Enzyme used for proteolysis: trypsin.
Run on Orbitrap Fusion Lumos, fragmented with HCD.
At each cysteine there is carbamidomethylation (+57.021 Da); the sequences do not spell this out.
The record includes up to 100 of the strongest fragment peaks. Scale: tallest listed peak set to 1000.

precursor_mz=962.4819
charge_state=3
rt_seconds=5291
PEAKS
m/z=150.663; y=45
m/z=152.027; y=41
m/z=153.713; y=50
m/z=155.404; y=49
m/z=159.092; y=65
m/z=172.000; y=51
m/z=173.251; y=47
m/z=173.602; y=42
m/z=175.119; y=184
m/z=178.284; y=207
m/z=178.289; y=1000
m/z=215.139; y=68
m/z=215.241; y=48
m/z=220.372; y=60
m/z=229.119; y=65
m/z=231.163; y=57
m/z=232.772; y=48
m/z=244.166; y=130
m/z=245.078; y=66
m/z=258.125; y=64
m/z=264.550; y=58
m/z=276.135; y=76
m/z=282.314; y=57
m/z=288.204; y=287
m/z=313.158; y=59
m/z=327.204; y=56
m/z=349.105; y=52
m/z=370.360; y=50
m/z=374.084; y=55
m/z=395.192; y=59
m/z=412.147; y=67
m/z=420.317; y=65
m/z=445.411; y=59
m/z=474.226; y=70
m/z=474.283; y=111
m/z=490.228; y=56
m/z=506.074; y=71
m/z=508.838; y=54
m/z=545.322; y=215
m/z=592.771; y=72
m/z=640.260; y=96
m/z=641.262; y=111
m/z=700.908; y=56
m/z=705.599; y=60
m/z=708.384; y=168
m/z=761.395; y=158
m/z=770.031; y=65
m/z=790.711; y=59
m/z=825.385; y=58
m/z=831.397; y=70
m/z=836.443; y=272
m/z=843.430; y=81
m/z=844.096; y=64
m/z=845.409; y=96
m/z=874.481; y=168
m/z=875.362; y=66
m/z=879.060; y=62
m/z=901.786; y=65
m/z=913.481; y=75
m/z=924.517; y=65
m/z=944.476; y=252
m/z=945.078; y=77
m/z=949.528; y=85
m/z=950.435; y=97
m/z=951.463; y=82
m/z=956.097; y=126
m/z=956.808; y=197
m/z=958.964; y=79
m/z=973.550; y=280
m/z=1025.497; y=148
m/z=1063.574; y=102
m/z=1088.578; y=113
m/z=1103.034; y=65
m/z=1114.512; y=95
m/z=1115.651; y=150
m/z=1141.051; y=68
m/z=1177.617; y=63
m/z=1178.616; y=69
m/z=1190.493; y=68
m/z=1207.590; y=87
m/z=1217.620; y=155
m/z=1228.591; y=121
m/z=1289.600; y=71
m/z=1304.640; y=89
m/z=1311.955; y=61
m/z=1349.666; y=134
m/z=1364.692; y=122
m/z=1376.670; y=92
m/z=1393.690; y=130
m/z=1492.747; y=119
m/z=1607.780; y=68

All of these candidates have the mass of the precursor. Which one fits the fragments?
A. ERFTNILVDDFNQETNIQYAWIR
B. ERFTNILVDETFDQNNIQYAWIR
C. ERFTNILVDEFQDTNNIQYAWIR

ERFTNILVDEFQDTNNIQYAWIR, candidate C.

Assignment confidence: 0.99
Peaks accounted for: y1 (175.119), y2 (288.204), y3 (474.283), y4 (545.322), y5 (708.384), y6 (836.443), y7 (949.528), y8 (1063.574), y9 (1177.617), y11 (1393.690), b6 (761.395), b7 (874.481), b8 (973.550), b9 (1088.578), b10 (1217.620), b11 (1364.692), b12 (1492.747), b13 (1607.780), b17++ (1025.497), y11-NH3 (1376.670), parent-NH3+++ (956.808), imm. W (159.092), y9 iso1 (1178.616)